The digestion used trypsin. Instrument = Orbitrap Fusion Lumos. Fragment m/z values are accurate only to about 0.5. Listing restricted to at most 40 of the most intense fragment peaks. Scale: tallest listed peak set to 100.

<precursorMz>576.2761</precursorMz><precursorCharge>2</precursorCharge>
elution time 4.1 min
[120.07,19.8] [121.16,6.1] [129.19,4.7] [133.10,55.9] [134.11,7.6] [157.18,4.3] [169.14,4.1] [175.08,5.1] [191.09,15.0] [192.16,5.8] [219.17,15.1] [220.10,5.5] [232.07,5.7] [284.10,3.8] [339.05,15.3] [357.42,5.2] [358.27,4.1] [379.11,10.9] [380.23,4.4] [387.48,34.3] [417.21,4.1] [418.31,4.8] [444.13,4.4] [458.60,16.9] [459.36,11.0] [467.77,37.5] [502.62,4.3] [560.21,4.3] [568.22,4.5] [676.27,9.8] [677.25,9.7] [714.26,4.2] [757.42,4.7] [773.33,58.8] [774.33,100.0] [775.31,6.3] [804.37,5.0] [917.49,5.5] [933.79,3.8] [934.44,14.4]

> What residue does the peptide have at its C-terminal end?
R (arginine).

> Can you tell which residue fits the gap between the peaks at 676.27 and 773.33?
Spacing 97.06 -> proline (P), residue mass 97.05.

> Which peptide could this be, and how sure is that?
FAC(cam)PVC(cam)NKR
Est. probability: 99%

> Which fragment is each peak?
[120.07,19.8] [?] [121.16,6.1] [?] [129.19,4.7] [?] [133.10,55.9] [?] [134.11,7.6] [?] [157.18,4.3] [y1-H2O] [169.14,4.1] [?] [175.08,5.1] [y1] [191.09,15.0] [a2] [192.16,5.8] [?] [219.17,15.1] [b2] [220.10,5.5] [?] [232.07,5.7] [?] [284.10,3.8] [?] [339.05,15.3] [y5²⁺] [357.42,5.2] [?] [358.27,4.1] [?] [379.11,10.9] [b3] [380.23,4.4] [?] [387.48,34.3] [y6²⁺] [417.21,4.1] [y3] [418.31,4.8] [?] [444.13,4.4] [?] [458.60,16.9] [?] [459.36,11.0] [?] [467.77,37.5] [?] [502.62,4.3] [y8²⁺] [560.21,4.3] [y4-NH3] [568.22,4.5] [?] [676.27,9.8] [y5] [677.25,9.7] [?] [714.26,4.2] [?] [757.42,4.7] [?] [773.33,58.8] [y6] [774.33,100.0] [?] [775.31,6.3] [?] [804.37,5.0] [?] [917.49,5.5] [?] [933.79,3.8] [?] [934.44,14.4] [?]